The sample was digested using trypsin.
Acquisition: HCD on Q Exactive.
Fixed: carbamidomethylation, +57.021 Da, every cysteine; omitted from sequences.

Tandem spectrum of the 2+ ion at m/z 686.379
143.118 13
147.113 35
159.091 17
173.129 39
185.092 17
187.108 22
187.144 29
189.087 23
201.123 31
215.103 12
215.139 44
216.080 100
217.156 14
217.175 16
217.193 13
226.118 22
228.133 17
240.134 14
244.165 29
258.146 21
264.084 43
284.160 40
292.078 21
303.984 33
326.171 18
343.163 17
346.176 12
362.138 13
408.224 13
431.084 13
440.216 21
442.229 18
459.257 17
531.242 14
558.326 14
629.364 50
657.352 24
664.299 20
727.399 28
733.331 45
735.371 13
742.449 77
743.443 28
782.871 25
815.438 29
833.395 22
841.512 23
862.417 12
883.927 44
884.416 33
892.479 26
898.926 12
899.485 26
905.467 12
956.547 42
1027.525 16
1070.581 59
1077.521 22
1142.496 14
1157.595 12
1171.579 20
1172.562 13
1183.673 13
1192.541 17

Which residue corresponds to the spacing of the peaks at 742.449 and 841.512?
The interval measures 99.063 and matches valine (V), residue mass 99.068.

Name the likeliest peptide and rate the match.
1) STINDVLAVNTPK (prob. 99%)

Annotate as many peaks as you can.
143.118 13 ?
147.113 35 y1+
159.091 17 ?
173.129 39 ?
185.092 17 ?
187.108 22 ?
187.144 29 ?
189.087 23 b2+
201.123 31 ?
215.103 12 ?
215.139 44 ?
216.080 100 ?
217.156 14 ?
217.175 16 ?
217.193 13 ?
226.118 22 ?
228.133 17 ?
240.134 14 ?
244.165 29 y2+
258.146 21 ?
264.084 43 ?
284.160 40 b3-H2O+
292.078 21 ?
303.984 33 ?
326.171 18 ?
343.163 17 internal IND
346.176 12 ?
362.138 13 ?
408.224 13 ?
431.084 13 ?
440.216 21 ?
442.229 18 y4-NH3+
459.257 17 y4+
531.242 14 b5+
558.326 14 y5+
629.364 50 y6+
657.352 24 ?
664.299 20 ?
727.399 28 ?
733.331 45 ?
735.371 13 ?
742.449 77 y7+
743.443 28 ?
782.871 25 ?
815.438 29 ?
833.395 22 ?
841.512 23 y8+
862.417 12 ?
883.927 44 ?
884.416 33 ?
892.479 26 ?
898.926 12 ?
899.485 26 ?
905.467 12 ?
956.547 42 y9+
1027.525 16 ?
1070.581 59 y10+
1077.521 22 ?
1142.496 14 ?
1157.595 12 ?
1171.579 20 ?
1172.562 13 ?
1183.673 13 y11+
1192.541 17 ?

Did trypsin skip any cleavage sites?
There are none.

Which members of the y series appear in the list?
y1, y2, y4, y5, y6, y7, y8, y9, y10 and y11.

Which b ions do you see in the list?
b2 and b5.